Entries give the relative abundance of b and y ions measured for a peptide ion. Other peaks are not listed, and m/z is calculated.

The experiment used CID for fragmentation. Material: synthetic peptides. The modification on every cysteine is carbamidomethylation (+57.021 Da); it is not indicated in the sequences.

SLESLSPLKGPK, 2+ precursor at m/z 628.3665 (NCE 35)
(201.1234 | 110) [b2] (244.1656 | 19) [y2] (301.1870 | 130) [y3] (320.2130 | 31) [y6++] (330.1660 | 66) [b3] (363.7291 | 41) [y7++] (417.1980 | 79) [b4] (420.2711 | 11) [y8++]
(429.2820 | 48) [y4] (463.7871 | 227) [y9++] (478.2766 | 3) [b9++] (528.3084 | 556) [y10++] (530.2820 | 43) [b5] (542.3661 | 20) [y5] (555.3137 | 6) [b11++] (584.8505 | 61) [y11++]
(617.3141 | 45) [b6] (639.4188 | 428) [y6] (714.3668 | 5) [b7] (726.4509 | 1000) [y7] (827.4509 | 17) [b8] (839.5349 | 240) [y8] (926.5670 | 505) [y9] (955.5459 | 21) [b9]
(1012.5673 | 44) [b10] (1055.6095 | 290) [y10] (1109.6201 | 3) [b11]

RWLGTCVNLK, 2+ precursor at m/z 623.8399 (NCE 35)
(260.1969 | 176) [y2] (317.1731 | 3) [y5++] (343.1877 | 89) [b2] (374.2398 | 294) [y3] (387.6894 | 18) [b6++] (396.2076 | 7) [y7++] (437.2236 | 28) [b7++] (456.2718 | 236) [b3]
(473.3082 | 84) [y4] (494.2451 | 104) [b8++] (513.2932 | 77) [b4] (550.7871 | 319) [b9++] (614.3409 | 583) [b5] (633.3389 | 51) [y5] (734.3865 | 28) [y6] (774.3716 | 416) [b6]
(791.4080 | 115) [y7] (873.4399 | 662) [b7] (904.4921 | 89) [y8] (987.4829 | 1000) [b8] (1090.5714 | 213) [y9] (1100.5670 | 740) [b9]

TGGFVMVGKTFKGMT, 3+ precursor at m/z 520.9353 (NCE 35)
(159.0764 | 28) [b2] (216.0979 | 25) [b3] (251.1060 | 2) [y2] (292.1490 | 1) [y5++] (308.1275 | 2) [y3] (342.6729 | 9) [y6++] (363.1663 | 33) [b4] (406.7204 | 7) [y7++]
(435.2311 | 32) [y8++] (436.2224 | 14) [y4] (439.2336 | 5) [b9++] (462.2347 | 29) [b5] (484.7653 | 22) [y9++] (489.7575 | 18) [b10++] (550.2856 | 80) [y10++] (563.2917 | 2) [b11++]
(583.2908 | 13) [y5] (593.2752 | 19) [b6] (599.8198 | 359) [y11++] (627.3392 | 2) [b12++] (673.3540 | 218) [y12++] (684.3385 | 33) [y6] (701.8647 | 1000) [y13++] (721.3702 | 315) [b14++]
(730.3754 | 495) [y14++] (749.3651 | 3) [b8] (812.4335 | 4) [y7] (869.4550 | 15) [y8] (877.4600 | 6) [b9] (968.5234 | 8) [y9] (978.5077 | 1) [b10] (1099.5638 | 4) [y10]
(1125.5762 | 1) [b11]

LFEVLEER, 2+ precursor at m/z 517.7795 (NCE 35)
(175.1190 | 20) [y1] (261.1598 | 452) [b2] (273.6477 | 7) [y4++] (304.1616 | 126) [y2] (387.7032 | 21) [y6++] (390.2024 | 272) [b3] (433.2041 | 369) [y3] (461.2375 | 122) [y7++]
(489.2708 | 261) [b4] (546.2882 | 546) [y4] (602.3548 | 186) [b5] (645.3566 | 486) [y5] (731.3974 | 68) [b6] (774.3992 | 1000) [y6] (860.4400 | 28) [b7] (921.4677 | 65) [y7]

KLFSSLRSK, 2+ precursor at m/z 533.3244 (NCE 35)
(234.1448 | 530) [y2] (242.1863 | 81) [b2] (252.1686 | 4) [y4++] (282.1630 | 10) [b5++] (295.6847 | 2) [y5++] (339.2007 | 17) [y6++] (389.2547 | 68) [b3] (390.2459 | 58) [y3]
(412.7349 | 90) [y7++] (416.7556 | 35) [b7++] (460.2716 | 106) [b8++] (469.2769 | 1000) [y8++] (476.2867 | 105) [b4] (503.3300 | 131) [y4] (563.3188 | 24) [b5] (590.3621 | 109) [y5]
(676.4028 | 35) [b6] (677.3940 | 270) [y6] (824.4625 | 695) [y7] (832.5040 | 33) [b7] (919.5359 | 145) [b8] (937.5466 | 427) [y8]

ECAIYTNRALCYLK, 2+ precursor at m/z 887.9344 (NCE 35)
(260.1969 | 32) [y2] (290.0805 | 48) [b2] (361.1176 | 149) [b3] (423.2602 | 211) [y3] (462.2602 | 9) [y7++] (474.2017 | 107) [b4] (519.2817 | 27) [y8++] (540.2505 | 22) [b9++]
(583.2908 | 503) [y4] (596.7926 | 41) [b10++] (637.2650 | 115) [b5] (651.3372 | 79) [y10++] (676.8079 | 176) [b11++] (696.3749 | 151) [y5] (707.8792 | 111) [y11++] (738.3127 | 62) [b6]
(743.3978 | 346) [y12++] (767.4120 | 174) [y6] (814.8816 | 193) [b13++] (823.4131 | 1000) [y13++] (852.3557 | 128) [b7] (923.5131 | 77) [y7] (1008.4567 | 141) [b8] (1037.5560 | 179) [y8]
(1079.4939 | 154) [b9] (1138.6038 | 438) [y9] (1192.5779 | 703) [b10] (1301.6671 | 555) [y10] (1352.6085 | 336) [b11] (1414.7511 | 70) [y11] (1485.7882 | 67) [y12] (1515.6719 | 287) [b12]
(1628.7560 | 432) [b13] (1645.8188 | 16) [y13]

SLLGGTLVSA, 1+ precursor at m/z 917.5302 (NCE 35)
(314.2074 | 12) [b3] (371.2289 | 13) [b4] (389.2395 | 2) [y4] (428.2504 | 62) [b5] (490.2871 | 9) [y5] (529.2980 | 63) [b6] (547.3086 | 14) [y6] (604.3301 | 82) [y7]
(642.3821 | 251) [b7] (717.4141 | 153) [y8] (741.4505 | 1000) [b8] (828.4825 | 398) [b9] (830.4982 | 2) [y9]

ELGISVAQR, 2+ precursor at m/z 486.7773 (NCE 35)
(175.1190 | 36) [y1] (237.1452 | 1) [y4++] (243.1339 | 42) [b2] (280.6612 | 1) [y5++] (300.1554 | 21) [b3] (303.1775 | 91) [y2] (337.2032 | 11) [y6++] (365.7140 | 3) [y7++]
(374.2146 | 356) [y3] (413.2395 | 88) [b4] (422.2560 | 8) [y8++] (473.2831 | 139) [y4] (500.2715 | 15) [b5] (560.3151 | 1000) [y5] (599.3399 | 24) [b6] (670.3770 | 11) [b7]
(673.3992 | 27) [y6] (730.4206 | 200) [y7] (798.4356 | 14) [b8] (843.5047 | 1) [y8]

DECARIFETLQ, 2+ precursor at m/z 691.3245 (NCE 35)
(245.0768 | 9) [b2] (260.1605 | 130) [y2] (316.6265 | 1) [b5++] (361.2082 | 142) [y3] (373.1685 | 2) [b6++] (405.1075 | 19) [b3] (453.7558 | 2) [y7++] (476.1446 | 18) [b4]
(490.2508 | 222) [y4] (511.2240 | 20) [b8++] (561.7479 | 404) [b9++] (569.2897 | 50) [y9++] (618.2899 | 477) [b10++] (632.2457 | 84) [b5] (633.8110 | 26) [y10++] (637.3192 | 174) [y5]
(745.3298 | 244) [b6] (750.4033 | 63) [y6] (892.3982 | 419) [b7] (906.5043 | 48) [y7] (977.5414 | 25) [y8] (1021.4407 | 486) [b8] (1122.4884 | 366) [b9] (1137.5721 | 24) [y9]
(1235.5725 | 1000) [b10] (1266.6147 | 1) [y10]